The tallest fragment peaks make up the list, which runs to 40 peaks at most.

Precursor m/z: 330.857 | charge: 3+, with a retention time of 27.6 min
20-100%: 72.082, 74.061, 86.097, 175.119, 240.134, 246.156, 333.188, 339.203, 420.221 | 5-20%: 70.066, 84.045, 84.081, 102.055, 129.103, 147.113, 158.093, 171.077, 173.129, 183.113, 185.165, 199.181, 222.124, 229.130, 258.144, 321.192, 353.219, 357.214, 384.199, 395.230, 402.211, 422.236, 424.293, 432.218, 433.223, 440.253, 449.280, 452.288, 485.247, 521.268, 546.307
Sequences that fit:
  KEVLNM(ox)LK | weak
Peak labels:
72.082  V immonium
74.061  y1++
84.045  E-H2O immonium
84.081  K-NH3 immonium
86.097  L/I immonium
102.055  E immonium
129.103  y1-H2O
147.113  y1
240.134  b2-H2O
258.144  b2
339.203  b3-H2O
357.214  b3
452.288  b4-H2O
521.268  y4

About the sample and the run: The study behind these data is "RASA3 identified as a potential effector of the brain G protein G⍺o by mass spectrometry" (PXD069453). The material is from Mus musculus. Sample details: material: whole brain lysate immunoprecipitate; treatment: anti-Gαo IP, GDP; dose: 100 µM nucleotide; extract: gel plug in-gel tryptic digest. Protease used: trypsin. Which instrument? Q Exactive Plus.